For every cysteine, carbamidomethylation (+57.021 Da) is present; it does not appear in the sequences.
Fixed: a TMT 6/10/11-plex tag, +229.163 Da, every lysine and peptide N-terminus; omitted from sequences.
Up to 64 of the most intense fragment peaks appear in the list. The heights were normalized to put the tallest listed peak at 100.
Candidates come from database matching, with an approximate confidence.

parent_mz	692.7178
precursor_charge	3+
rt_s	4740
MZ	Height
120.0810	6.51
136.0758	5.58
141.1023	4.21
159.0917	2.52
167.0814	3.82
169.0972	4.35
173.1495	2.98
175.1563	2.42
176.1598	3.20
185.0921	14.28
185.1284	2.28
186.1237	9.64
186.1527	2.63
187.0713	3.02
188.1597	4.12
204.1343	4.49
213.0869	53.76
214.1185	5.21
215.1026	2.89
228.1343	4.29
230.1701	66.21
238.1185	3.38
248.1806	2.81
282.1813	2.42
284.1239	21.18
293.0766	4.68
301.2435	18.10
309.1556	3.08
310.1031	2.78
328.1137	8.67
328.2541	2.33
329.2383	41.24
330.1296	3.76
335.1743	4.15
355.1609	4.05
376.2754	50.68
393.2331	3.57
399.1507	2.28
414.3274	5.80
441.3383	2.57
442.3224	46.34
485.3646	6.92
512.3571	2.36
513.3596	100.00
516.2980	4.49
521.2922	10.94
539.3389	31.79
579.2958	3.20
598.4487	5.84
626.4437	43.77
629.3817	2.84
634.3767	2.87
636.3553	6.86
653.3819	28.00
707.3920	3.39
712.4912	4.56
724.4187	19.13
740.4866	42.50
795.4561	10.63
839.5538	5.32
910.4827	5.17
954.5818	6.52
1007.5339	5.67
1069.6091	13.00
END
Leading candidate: VIAINVDDPDAANYK
P(correct): 0.99
Modifications: only the fixed ones
Formula: C87[13C]8H152N20[15N]2O29
Monoisotopic mass: 2075.1305 Da
Precursor mass error: +0.5 ppm
Labelled peaks: y1 at 376.2754; y2 at 539.3389; y3 at 653.3819; y4 at 724.4187; y5 at 795.4561; y6 at 910.4827; y7 at 1007.5339; b1 at 329.2383; b2 at 442.3224; b3 at 513.3596; b4 at 626.4437; b5 at 740.4866; b6 at 839.5538; b7 at 954.5818; b8 at 1069.6091; y3-17 at 636.3553; y4-17 at 707.3920; a1 at 301.2435; a2 at 414.3274; a3 at 485.3646; a4 at 598.4487; a5 at 712.4912; internal DP-28 at 185.0921; internal IA at 185.1284; internal NV-28 at 186.1237; internal DA at 187.0713; internal DP at 213.0869; internal NV at 214.1185; internal VD at 215.1026; internal IN at 228.1343; internal PDA at 284.1239; internal DDP at 328.1137; internal VDD at 330.1296; internal PDAA at 355.1609; internal DPDA at 399.1507; immonium Y at 136.0758; tag ion at 230.1701

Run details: Organism(s): Mus musculus. Liver lysed in urea/CHAPS buffer, desalted, TMT-10-plex labelled; nano-UPLC (C18, 150 min gradient) on Q Exactive HF; search against mouse UniProt in ProteomeDiscoverer 2.2. The sample: material: liver. The protein sample was treated with trypsin for digestion. Measured on Q Exactive HF.